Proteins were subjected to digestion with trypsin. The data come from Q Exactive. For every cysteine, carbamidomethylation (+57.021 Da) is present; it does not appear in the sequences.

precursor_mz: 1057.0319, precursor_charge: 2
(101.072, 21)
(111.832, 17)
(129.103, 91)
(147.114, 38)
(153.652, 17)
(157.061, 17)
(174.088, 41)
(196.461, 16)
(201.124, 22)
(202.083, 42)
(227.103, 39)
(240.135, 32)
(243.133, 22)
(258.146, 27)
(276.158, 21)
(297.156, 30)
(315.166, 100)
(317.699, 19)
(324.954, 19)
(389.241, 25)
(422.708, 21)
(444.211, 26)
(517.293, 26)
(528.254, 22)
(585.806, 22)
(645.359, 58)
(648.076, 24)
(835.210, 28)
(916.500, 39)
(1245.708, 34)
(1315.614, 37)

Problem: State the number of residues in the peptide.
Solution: The peptide is 19 residues long.

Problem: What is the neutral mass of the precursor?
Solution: In daltons, 2112.049, from (m/z − 1.00728) × 2.

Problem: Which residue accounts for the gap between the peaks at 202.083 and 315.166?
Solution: The residue matching the gap of 113.083 is leucine or isoleucine (L/I), residue mass 113.084.

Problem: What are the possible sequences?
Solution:
  NSIEPEKNNGNTGIQQLEK: 0.99

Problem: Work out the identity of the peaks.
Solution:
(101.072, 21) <immonium Q>
(111.832, 17) <?>
(129.103, 91) <y1-H2O>
(147.114, 38) <y1>
(153.652, 17) <?>
(157.061, 17) <?>
(174.088, 41) <a2>
(196.461, 16) <?>
(201.124, 22) <internal SI>
(202.083, 42) <b2>
(227.103, 39) <internal EP>
(240.135, 32) <?>
(243.133, 22) <internal IE>
(258.146, 27) <y2-H2O>
(276.158, 21) <y2>
(297.156, 30) <b3-H2O>
(315.166, 100) <b3>
(317.699, 19) <?>
(324.954, 19) <?>
(389.241, 25) <y3>
(422.708, 21) <?>
(444.211, 26) <b4>
(517.293, 26) <y4>
(528.254, 22) <?>
(585.806, 22) <?>
(645.359, 58) <y5>
(648.076, 24) <?>
(835.210, 28) <?>
(916.500, 39) <y8>
(1245.708, 34) <?>
(1315.614, 37) <?>

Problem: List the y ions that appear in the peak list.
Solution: y1, y2, y3, y4, y5 and y8.

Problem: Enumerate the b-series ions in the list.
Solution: b2, b3 and b4.

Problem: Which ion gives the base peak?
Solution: Peak at m/z 315.166, assigned b3: the first 3 residues (NSI), charge 1+.